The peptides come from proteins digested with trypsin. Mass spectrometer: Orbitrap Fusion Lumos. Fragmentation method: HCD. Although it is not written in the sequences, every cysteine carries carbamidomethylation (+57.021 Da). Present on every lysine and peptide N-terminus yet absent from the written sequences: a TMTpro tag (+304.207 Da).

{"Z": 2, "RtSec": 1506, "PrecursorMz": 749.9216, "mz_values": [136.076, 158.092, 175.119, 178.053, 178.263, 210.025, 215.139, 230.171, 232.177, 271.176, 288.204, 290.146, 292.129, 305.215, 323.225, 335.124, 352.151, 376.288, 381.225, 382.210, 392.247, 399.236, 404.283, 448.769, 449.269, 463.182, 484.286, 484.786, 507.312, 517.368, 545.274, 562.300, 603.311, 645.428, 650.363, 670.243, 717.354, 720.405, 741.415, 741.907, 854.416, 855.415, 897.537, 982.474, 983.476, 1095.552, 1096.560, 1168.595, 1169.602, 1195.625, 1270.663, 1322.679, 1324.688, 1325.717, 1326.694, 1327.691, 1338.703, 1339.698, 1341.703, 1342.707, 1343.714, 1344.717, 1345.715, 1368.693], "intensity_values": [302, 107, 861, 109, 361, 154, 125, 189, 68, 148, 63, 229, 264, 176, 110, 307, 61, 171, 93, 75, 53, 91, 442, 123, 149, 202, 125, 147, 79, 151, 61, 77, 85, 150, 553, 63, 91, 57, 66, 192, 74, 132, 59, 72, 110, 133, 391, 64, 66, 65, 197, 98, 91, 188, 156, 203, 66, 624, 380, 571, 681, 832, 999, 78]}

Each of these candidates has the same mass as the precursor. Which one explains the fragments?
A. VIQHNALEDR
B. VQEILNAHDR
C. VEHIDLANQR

Candidate A: VIQHNALEDR. b and y ions matched to peaks: 12 for A, 4 for B and 3 for C.

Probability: 99%
Fragment matches: [(175.12, "y1"), (290.15, "y2"), (603.31, "y5"), (717.35, "y6"), (854.42, "y7"), (982.47, "y8"), (1095.55, "y9"), (404.28, "b1"), (517.37, "b2"), (645.43, "b3"), (448.77, "b5^2"), (484.29, "b6^2"), (158.09, "y1-NH3"), (376.29, "a1"), (305.22, "tag ion"), (484.79, "b6^2 M+1")]